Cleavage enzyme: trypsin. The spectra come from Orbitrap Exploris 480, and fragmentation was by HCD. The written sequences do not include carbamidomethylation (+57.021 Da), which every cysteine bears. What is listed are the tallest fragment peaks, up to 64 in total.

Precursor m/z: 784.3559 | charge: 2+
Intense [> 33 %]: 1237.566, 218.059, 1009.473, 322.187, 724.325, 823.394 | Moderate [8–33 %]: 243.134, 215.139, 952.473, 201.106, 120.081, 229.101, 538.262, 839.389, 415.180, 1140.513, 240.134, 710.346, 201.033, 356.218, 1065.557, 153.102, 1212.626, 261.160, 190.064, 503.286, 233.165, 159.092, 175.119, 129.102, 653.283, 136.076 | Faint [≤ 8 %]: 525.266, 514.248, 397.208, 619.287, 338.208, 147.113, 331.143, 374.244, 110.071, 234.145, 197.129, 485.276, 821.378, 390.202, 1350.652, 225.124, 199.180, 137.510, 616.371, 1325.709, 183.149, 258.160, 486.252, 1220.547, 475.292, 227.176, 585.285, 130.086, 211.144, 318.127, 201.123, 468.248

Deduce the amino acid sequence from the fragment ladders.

The uncharged mass of the precursor at m/z 784.3559 (2+) is 1566.697 Da.

y-ion ladder, read starting at the C-terminus, from H2O plus a proton (19.018):
y1 175.119: +156.101 = R
y2 322.187: +147.068 = F
y4 538.262: +216.075 = a mass that would fit D + T, or E + S
y5 653.283: +115.021 = D
y6 724.325: +71.042 = A
y7 823.394: +99.069 = V
y8 1009.473: +186.079 = W
y9 1140.513: +131.040 = M
y10 1237.566: +97.053 = P
y11 1350.652: +113.086 = L/I
Final y -> MH+: 217.05 = a mass that would fit C(+57.02) + G

We read the b series from the N-terminus, starting from a proton (1.007):
b2 218.059: +217.052 = a mass that would fit C(+57.02) + G
b3 331.143: +113.084 = L/I

Combined: [217.052]LPMWVAD[216.075]FR. These steps give only the mass of each gap. Read L as L or I.

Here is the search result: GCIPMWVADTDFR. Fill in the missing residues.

Gap 217.052 -> GC[+57.0215] (217.052)
Gap 216.075 -> TD (216.075)
Total: 1566.696 Da calculated, 1566.697 Da from the precursor.

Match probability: 99%
Ion assignments: {"immonium F": 120.081, "immonium W": 159.092, "y1": 175.119, "internal-IP-CO": 183.149, "a2": 190.064, "internal-PM-CO": 201.106, "internal-IP": 211.144, "b2": 218.059, "internal-PM": 229.101, "internal-MW": 318.127, "y2": 322.187, "b3": 331.143, "internal-PMW": 415.180, "internal-PMWV": 514.248, "y4": 538.262, "internal-PMWVA": 585.285, "y10^2": 619.287, "y5": 653.283, "y6": 724.325, "y7": 823.394, "y8": 1009.473, "y9": 1140.513, "y10-NH3": 1220.547, "y10": 1237.566, "y11": 1350.652}
Apparently also in the isolation window: EIIFLIEGQGAYSK (2+), giving y1 147.113, y2 234.145, b2 243.134, b3 356.218, y3 397.208, y4 468.248, b4 503.286, y5 525.266, b5 616.371, y7 710.346, y8 839.389, y9 952.473, y10 1065.557, y11 1212.626, y12 1325.709